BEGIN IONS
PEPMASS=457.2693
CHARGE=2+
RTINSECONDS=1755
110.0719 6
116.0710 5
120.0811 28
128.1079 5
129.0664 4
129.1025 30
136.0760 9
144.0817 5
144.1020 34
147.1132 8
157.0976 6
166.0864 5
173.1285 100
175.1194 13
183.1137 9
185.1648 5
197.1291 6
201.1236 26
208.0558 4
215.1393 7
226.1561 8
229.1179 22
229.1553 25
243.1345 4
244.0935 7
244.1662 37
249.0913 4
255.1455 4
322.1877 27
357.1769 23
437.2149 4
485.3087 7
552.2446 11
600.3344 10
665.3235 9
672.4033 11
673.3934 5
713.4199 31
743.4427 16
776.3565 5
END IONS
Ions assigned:
147.1132 → y1 +K
244.1662 → y2 +P
485.3087 → y4 +QL
600.3344 → y5 +D
713.4199 → y6 +I
201.1236 → b2 +TV
129.1025 → y1-18
226.1561 → y2-18
183.1137 → b2-18
173.1285 → a2
357.1769 → internal IDQ
Suggested sequence: TVIDQLPK (0.90)
Precursor mass error: -4.4 ppm
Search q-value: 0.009
Measured neutral mass: 912.524 Da
Stretches of unproven order: T1-V2, Q5-L6

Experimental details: Proteolysis: trypsin. The mass spectrometer used was Q Exactive, with HCD as the fragmentation method.